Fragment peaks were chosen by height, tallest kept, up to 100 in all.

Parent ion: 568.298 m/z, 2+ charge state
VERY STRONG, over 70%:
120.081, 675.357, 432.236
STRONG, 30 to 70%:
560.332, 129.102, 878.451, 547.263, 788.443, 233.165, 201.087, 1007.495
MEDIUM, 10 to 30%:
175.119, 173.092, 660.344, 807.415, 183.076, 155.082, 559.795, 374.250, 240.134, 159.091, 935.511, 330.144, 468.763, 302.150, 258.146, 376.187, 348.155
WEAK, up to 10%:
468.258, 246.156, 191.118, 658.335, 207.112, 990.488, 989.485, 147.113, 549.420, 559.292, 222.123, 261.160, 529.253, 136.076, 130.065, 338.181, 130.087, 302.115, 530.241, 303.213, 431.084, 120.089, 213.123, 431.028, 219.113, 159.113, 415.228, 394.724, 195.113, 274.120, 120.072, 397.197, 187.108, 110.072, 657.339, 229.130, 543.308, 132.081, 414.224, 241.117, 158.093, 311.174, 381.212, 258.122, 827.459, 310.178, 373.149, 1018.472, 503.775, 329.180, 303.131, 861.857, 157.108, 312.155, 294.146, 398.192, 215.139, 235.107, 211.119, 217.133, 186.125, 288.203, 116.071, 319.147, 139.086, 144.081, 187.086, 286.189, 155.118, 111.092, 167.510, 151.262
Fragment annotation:
120.08: immonium F
157.11: y1-H2O
158.09: y1-NH3
159.09: immonium W
173.09: internal-EA-CO
175.12: y1
183.08: internal-EA-H2O
191.12: internal-AF-CO
201.09: internal-EA
219.11: internal-AF
229.13: y2-NH3
233.17: internal-FI-CO
240.13: b2-H2O
241.12: b2-NH3
246.16: y2
258.12: internal-WA
258.15: b2
261.16: internal-FI
274.12: internal-DW-CO
302.12: internal-DW
311.17: b3-H2O
312.16: b3-NH3
329.18: b3
330.14: internal-EAF-H2O
348.16: internal-EAF
373.15: internal-DWA
376.19: internal-FID
414.22: y3-H2O
432.24: y3
529.25: y4-H2O
530.24: y4-NH3
547.26: y4
559.29: p-H2O^2
660.34: y5
807.42: y6
878.45: y7
989.49: y8-H2O
990.49: y8-H2O isotope
1007.50: y8
Peptide call: KEAFIDWAR, very strong
PTMs: none
Intensity explained: 57%
Backbone bonds with an ion: 8 of 8
Source protein: ERO1-like protein beta (ERO1B, Q86YB8)
Location: 148-156
Species: Homo sapiens

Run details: Biological source: Homo sapiens. How were the ions fragmented? By HCD.